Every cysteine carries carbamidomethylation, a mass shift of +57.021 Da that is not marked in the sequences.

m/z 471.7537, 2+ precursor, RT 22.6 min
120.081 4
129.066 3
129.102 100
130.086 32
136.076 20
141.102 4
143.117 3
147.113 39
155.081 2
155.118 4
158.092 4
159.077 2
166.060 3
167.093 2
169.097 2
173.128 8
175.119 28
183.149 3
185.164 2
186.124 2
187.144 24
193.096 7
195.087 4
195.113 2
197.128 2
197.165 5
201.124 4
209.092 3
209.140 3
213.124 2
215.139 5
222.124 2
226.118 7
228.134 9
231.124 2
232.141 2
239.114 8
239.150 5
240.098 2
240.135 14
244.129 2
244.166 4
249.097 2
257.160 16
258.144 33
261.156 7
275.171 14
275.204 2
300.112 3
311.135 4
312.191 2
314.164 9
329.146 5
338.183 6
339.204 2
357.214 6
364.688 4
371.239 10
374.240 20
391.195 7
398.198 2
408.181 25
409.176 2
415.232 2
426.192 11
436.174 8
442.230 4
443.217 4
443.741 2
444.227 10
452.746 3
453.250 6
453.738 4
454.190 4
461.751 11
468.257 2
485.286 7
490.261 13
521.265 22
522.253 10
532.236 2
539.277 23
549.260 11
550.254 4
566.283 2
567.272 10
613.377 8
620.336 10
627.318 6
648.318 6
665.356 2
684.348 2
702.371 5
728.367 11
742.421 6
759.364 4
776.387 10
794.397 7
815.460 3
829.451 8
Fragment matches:
m/z 175.12: y1+
m/z 391.20: y3+
m/z 490.26: y4+
m/z 627.32: y5+
m/z 314.16: y5++
m/z 728.37: y6+
m/z 364.69: y6++
m/z 215.14: b2+
m/z 453.25: b4+
m/z 158.09: y1-NH3+
m/z 197.13: b2-H2O+
m/z 187.14: a2+
ID: TITHVTDR
Certainty: strong
PTMs: none | Elemental formula: C39H67N13O14 | Calculated monoisotopic mass: 941.4930 Da | Precursor error: -0.2 ppm | Matched intensity: 14% | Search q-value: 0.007 | Source protein: dTDP-glucose 4,6-dehydratase (rfbB, Q73MR6) | Residues: 292-299 | Species: Treponema denticola | Order taken from the database: T1-I2, T6-D7

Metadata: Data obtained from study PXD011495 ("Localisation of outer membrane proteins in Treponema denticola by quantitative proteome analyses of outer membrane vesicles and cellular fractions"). Sample species: Treponema denticola ATCC 35405. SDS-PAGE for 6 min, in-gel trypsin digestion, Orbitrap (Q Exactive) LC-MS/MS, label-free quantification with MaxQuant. Sample details: strain: ATCC 35405. Proteins were proteolysed with trypsin. Acquired on Q Exactive.